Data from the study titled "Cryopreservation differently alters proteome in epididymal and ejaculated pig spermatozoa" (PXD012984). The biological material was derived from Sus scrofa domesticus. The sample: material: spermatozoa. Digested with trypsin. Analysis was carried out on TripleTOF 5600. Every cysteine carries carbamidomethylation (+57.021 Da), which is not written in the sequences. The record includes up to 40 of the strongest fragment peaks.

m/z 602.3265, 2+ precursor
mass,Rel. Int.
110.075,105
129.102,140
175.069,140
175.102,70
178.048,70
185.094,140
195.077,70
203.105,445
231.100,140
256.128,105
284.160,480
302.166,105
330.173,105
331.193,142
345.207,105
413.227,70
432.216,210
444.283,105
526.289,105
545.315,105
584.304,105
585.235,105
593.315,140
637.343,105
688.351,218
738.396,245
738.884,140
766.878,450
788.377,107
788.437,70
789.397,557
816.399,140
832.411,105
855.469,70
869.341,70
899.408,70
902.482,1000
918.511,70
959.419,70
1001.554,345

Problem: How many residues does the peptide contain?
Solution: It has 11 residues.

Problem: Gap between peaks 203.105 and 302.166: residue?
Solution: The step is 99.061; valine (V) has residue mass 99.068 and matches it.

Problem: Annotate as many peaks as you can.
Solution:
* 331.19 = y3
* 444.28 = y4
* 688.35 = y6
* 789.40 = y7
* 902.48 = y8
* 1001.55 = y9
* 203.11 = b2
* 302.17 = b3
* 129.10 = y1-H2O
* 185.09 = b2-H2O
* 284.16 = b3-H2O
* 593.32 = precursor-H2O++

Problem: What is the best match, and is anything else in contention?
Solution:
1. TTVLTEDISPK 0.99

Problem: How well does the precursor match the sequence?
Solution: Against the calculated m/z of 602.3270, the error is -0.8 ppm.

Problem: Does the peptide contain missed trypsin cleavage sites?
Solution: None present.